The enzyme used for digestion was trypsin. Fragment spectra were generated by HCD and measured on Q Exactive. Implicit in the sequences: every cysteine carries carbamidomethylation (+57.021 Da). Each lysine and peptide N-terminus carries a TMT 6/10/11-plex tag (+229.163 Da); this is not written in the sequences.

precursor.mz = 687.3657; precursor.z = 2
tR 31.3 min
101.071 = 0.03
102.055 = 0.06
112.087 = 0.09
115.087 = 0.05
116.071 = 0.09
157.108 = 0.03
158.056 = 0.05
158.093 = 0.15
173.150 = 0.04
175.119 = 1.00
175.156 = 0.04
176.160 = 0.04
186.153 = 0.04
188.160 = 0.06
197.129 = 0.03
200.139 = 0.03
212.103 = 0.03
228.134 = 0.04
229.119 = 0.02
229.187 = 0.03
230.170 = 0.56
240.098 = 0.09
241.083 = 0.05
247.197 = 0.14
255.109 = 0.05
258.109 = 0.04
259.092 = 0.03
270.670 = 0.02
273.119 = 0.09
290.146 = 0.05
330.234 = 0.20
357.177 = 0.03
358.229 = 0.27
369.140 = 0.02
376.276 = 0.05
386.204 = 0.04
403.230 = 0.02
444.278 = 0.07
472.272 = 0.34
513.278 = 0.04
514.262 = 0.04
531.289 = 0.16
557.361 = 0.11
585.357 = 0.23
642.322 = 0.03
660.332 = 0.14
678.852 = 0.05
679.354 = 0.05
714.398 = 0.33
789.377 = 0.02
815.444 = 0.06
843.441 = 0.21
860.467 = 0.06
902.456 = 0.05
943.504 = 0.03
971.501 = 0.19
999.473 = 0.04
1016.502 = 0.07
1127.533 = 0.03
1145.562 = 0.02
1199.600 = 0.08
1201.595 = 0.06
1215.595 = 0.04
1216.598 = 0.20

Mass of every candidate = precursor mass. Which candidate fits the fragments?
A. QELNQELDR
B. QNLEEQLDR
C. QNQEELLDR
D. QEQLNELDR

B. Per candidate, the matched b and y ions number 9 for A, 14 for B, 9 for C and 7 for D.

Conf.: 99%
Annotation: imm(Q) = 101.071, imm(E) = 102.055, imm(R-NH3) = 112.087, y1-H2O = 157.108, y1-NH3 = 158.093, y1 = 175.119, int NL-CO = 200.139, int NL = 228.134, int LD = 229.119, tag ion = 230.170, int EQ-H2O = 240.098, int EE-H2O = 241.083, int EQ = 258.109, int EE = 259.092, y2-NH3 = 273.119, y2 = 290.146, a1 = 330.234, int NLE = 357.177, b1 = 358.229, y3-NH3 = 386.204, y3 = 403.230, a2 = 444.278, b2 = 472.272, y4-H2O = 513.278, y4-NH3 = 514.262, y4 = 531.289, a3 = 557.361, b3 = 585.357, y5-H2O = 642.322, y5 = 660.332, precursor-NH3^2 = 678.852, precursor-NH3^2 isotope = 679.354, b4 = 714.398, y6 = 789.377, a5 = 815.444, b5 = 843.441, y7 = 902.456, a6 = 943.504, b6 = 971.501, y8-NH3 = 999.473, y8 = 1016.502